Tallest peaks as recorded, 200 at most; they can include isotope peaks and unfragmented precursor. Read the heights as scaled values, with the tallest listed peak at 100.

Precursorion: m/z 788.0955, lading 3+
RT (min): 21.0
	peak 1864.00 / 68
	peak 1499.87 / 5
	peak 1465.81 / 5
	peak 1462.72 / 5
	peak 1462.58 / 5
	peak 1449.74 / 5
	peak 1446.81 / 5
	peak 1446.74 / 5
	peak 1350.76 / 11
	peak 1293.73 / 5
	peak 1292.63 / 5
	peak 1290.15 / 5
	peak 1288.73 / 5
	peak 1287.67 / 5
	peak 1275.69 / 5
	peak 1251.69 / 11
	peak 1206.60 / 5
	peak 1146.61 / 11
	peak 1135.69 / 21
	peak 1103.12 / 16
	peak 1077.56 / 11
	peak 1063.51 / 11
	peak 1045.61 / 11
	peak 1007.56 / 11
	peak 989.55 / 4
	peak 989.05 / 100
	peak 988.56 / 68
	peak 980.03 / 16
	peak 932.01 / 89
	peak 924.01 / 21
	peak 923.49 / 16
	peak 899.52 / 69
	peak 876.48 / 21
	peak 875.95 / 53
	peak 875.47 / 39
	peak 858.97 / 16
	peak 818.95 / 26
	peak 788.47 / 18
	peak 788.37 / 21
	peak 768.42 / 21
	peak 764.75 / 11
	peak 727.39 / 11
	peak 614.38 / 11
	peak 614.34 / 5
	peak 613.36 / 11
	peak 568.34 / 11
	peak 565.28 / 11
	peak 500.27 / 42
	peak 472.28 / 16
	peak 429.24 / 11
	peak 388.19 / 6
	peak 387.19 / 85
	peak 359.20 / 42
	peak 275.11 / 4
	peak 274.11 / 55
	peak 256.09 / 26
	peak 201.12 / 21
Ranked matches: {"ASDIIINTANVDHVPSAEVLRK": "90%"}
Mods: none | Elemental formula: C102H172N30O34 | Calculated mass: 2361.2652 Da | Mass error: -0.2 ppm | Intensity explained: 56% | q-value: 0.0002 | Observed mass: 2361.265 Da
Fragment matches: 899.52 is y8, 568.34 is y10²⁺, 875.47 is y16²⁺, 932.01 is y17²⁺, 988.56 is y18²⁺, 274.11 is b3, 387.19 is b4, 500.27 is b5, 613.36 is b6, 727.39 is b7, 923.49 is y17-NH3²⁺, 980.03 is y18-NH3²⁺, 1446.74 is b14-NH3, 359.20 is a4, 472.28 is a5, 388.19 is b4 M+1, 989.05 is y18²⁺ M+1, 989.55 is y18²⁺ M+2

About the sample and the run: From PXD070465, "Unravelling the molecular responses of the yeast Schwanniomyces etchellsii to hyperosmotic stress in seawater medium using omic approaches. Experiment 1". The proteins were cleaved with trypsin. These spectra were measured on TripleTOF 6600+.